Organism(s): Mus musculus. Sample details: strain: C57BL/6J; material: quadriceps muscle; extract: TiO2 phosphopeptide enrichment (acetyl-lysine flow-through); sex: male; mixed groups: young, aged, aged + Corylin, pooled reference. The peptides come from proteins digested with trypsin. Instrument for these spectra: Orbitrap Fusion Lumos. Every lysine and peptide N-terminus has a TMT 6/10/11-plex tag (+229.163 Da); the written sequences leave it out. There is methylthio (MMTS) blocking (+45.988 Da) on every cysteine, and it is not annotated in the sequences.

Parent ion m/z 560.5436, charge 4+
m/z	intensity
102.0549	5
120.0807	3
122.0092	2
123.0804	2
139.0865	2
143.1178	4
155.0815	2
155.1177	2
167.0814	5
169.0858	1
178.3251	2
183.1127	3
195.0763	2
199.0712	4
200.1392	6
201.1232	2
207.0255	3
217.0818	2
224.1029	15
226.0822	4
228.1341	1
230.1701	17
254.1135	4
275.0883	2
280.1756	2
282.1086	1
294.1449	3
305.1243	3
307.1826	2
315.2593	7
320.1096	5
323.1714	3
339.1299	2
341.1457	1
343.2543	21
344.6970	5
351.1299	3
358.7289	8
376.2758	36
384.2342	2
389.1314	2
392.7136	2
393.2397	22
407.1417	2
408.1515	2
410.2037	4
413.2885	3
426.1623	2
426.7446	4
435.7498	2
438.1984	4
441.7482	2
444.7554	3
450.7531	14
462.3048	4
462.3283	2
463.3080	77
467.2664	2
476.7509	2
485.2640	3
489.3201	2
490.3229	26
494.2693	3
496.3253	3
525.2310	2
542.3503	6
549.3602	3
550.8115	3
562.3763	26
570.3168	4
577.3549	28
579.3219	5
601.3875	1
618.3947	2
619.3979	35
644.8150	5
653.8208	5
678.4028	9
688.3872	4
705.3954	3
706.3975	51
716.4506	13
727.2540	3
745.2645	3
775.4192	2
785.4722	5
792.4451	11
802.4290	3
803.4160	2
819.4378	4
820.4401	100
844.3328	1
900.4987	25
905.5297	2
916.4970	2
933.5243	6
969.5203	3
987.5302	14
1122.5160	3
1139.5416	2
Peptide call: IFSENICGLSDS[-18.0106]PGVSK
Assignment confidence: 0.90
Theoretical neutral mass: 2238.1430 Da
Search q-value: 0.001
From protein: Myosin-binding protein C, fast-type (Mybpc2, Q5XKE0)
Residues: 1001-1017
Species: Mus musculus
Measured neutral mass: 2238.145 Da
Residues whose order the peaks leave open: none
Marked peaks:
376.2758,y1
463.3080,y2
562.3763,y3
619.3979,y4
716.4506,y5
358.7289,y5++
785.4722,y6
393.2397,y6++
900.4987,y7
450.7531,y7++
987.5302,y8
494.2693,y8++
550.8115,y9++
579.3219,y10++
653.8208,y11++
343.2543,b1
490.3229,b2
577.3549,b3
706.3975,b4
820.4401,b5
933.5243,b6
1139.5416,b8
601.3875,y4-H2O
384.2342,y6-H2O++
441.7482,y7-H2O++
969.5203,y8-H2O
485.2640,y8-H2O++
570.3168,y10-H2O++
644.8150,y11-H2O++
688.3872,b4-H2O
802.4290,b5-H2O
803.4160,b5-NH3
916.4970,b6-NH3
1122.5160,b8-NH3
315.2593,a1
462.3283,a2
549.3602,a3
678.4028,a4
792.4451,a5
905.5297,a6
139.0865,internal S[-18.0106]P-CO
155.0815,internal PG
167.0814,internal S[-18.0106]P
183.1127,internal LS-H2O
199.0712,internal SE-H2O
200.1392,internal NI-CO
201.1232,internal LS
207.0255,internal CG
217.0818,internal SE
224.1029,internal S[-18.0106]PG
228.1341,internal NI
282.1086,internal DS[-18.0106]P
320.1096,internal ICG
323.1714,internal S[-18.0106]PGV
339.1299,internal DS[-18.0106]PG
407.1417,internal CGLS
102.0549,imm E
120.0807,imm F
230.1701,whole tag